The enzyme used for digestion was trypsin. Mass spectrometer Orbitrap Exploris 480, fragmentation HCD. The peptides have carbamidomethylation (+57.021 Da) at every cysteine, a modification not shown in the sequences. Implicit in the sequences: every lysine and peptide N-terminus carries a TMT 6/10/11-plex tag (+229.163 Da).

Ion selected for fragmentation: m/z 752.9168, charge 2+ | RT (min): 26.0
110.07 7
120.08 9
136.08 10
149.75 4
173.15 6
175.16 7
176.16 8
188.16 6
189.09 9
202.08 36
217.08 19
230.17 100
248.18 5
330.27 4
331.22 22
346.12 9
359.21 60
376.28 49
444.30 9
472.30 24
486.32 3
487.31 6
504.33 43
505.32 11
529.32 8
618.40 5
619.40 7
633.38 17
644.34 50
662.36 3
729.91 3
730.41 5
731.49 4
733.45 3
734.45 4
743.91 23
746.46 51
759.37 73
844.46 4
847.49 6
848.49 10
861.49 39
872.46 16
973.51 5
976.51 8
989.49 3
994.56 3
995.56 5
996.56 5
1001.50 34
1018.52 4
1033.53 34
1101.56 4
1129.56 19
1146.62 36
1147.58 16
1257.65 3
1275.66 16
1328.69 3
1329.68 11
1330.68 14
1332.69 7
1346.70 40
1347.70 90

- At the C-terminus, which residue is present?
  The residue is lysine (K).

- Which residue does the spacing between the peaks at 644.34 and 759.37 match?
  The gap comes to 115.03. The residue that fits is aspartate (D), residue mass 115.03.

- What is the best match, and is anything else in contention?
  1. ELGDDLEQK | 0.99

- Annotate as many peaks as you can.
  [(230.17, "tag ion"), (331.22, "a1"), (359.21, "b1"), (376.28, "y1"), (444.30, "a2"), (472.30, "b2"), (486.32, "y2-H2O"), (487.31, "y2-NH3"), (504.33, "y2"), (529.32, "b3"), (633.38, "y3"), (644.34, "b4"), (743.91, "precursor-H2O++"), (746.46, "y4"), (759.37, "b5"), (844.46, "y5-NH3"), (861.49, "y5"), (872.46, "b6"), (973.51, "a7"), (976.51, "y6"), (1001.50, "b7"), (1033.53, "y7"), (1101.56, "a8"), (1129.56, "b8"), (1146.62, "y8")]

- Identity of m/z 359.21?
  The peak at m/z 359.21 is the ion b1, which here means the first residue (E), charge 1+.

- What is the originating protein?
  6-carboxy-5,6,7,8-tetrahydropterin synthase (EU348_05660, A0A411DK12, Chryseobacterium indologenes), residues 85 to 93.